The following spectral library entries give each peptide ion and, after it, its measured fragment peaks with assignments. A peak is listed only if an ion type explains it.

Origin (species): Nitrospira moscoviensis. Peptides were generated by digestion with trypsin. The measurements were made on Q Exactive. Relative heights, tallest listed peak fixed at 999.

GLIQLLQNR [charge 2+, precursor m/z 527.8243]
84.045 = 66 [immonium Q-NH3],
86.097 = 999 [immonium L/I],
101.072 = 76 [immonium Q],
143.118 = 183 [a2],
171.113 = 102 [b2],
175.119 = 198 [y1],
242.150 = 138 [IQ internal],
284.197 = 58 [b3],
289.162 = 47 [y2],
417.222 = 89 [y3],
530.306 = 175 [y4],
643.390 = 219 [y5],
754.424 = 65 [y6-NH3],
771.449 = 188 [y6]
Confidence in the match: almost certain

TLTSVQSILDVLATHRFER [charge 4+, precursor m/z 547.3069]
159.113 = 112 [SV-CO internal],
161.092 = 81 [TS-CO internal],
169.097 = 48 [SV-H2O internal],
171.076 = 91 [TS-H2O internal],
173.128 = 106 [SI-CO internal],
175.119 = 321 [y1],
187.108 = 109 [SV internal],
187.145 = 999 [a2],
189.087 = 89 [TS internal],
201.123 = 59 [SI internal],
215.103 = 50 [DV internal],
215.139 = 219 [b2],
228.135 = 76 [VQ internal],
229.118 = 78 [LD internal],
328.187 = 73 [LDV internal],
385.212 = 41 [b4-H2O],
458.741 = 59 [y7++],
484.278 = 66 [b5-H2O],
515.285 = 99 [y8++],
564.819 = 318 [y9++],
622.333 = 234 [y10++],
678.873 = 264 [y11++],
735.421 = 61 [y12++],
778.933 = 233 [y13++],
828.417 = 71 [y6-NH3],
834.449 = 76 [y14-NH3++],
842.960 = 92 [y14++],
899.454 = 77 [y7-NH3]
Confidence in the match: almost certain